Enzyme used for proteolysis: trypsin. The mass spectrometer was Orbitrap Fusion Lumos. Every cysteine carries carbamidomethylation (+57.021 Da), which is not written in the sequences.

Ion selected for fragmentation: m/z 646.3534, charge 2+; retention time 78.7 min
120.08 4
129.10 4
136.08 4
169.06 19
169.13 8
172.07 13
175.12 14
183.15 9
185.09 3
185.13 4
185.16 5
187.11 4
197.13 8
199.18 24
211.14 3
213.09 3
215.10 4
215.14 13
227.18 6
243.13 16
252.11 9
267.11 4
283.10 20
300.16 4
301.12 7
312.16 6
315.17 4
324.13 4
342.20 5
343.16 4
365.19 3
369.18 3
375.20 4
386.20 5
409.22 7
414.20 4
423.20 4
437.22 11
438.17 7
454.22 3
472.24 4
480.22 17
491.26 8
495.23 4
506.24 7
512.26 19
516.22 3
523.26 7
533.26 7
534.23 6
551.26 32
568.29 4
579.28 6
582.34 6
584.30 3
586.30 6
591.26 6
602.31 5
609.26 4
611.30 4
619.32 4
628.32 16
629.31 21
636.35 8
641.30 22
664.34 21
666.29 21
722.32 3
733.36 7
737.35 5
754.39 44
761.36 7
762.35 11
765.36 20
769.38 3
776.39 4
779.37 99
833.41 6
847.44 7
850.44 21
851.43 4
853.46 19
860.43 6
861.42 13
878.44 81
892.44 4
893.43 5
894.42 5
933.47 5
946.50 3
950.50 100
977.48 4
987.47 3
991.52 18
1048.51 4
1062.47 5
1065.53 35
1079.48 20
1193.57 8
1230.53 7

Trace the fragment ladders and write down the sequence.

Precursor at m/z 646.3534 and 2+, hence neutral mass 1290.692 Da.

From the C-terminus, the y series, with water plus one proton (19.018) as its origin:
y1 175.12: +156.10 = R
y3 375.20: +200.08 = possibly A + E (order not shown)
y4 512.26: +137.06 = H
y5 641.30: +129.04 = E
y6 754.39: +113.09 = L/I
y7 853.46: +99.07 = V
y8 950.50: +97.04 = P
y9 1065.53: +115.03 = D
Mass difference, last y ion to MH+: 226.17 = tentatively L/I + L/I

Reading from the N-terminal end, the b series starts at a proton (1.007):
b2 227.18: +226.17 = tentatively L/I + L/I
b3 342.20: +115.02 = D

The steps fix [gap 226.17]DPVLEH[gap 200.08]R, where a mass stands for residues that they leave open. Read L as L or I.

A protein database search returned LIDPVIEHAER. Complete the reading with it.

226.17 Da is LI, whose residues add up to 226.168.
200.08 Da is AE, whose residues add up to 200.080.
Its calculated mass is 1290.693 Da, and the precursor gives 1290.692.

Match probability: 0.99
Peak identities: 175.12 y(1), 199.18 a(2), 227.18 b(2), 312.16 int DPV, 342.20 b(3), 369.18 y(6)-NH3++, 375.20 y(3), 495.23 y(4)-NH3, 512.26 y(4), 641.30 y(5), 737.35 y(6)-NH3, 754.39 y(6), 853.46 y(7), 950.50 y(8), 1048.51 y(9)-NH3, 1065.53 y(9)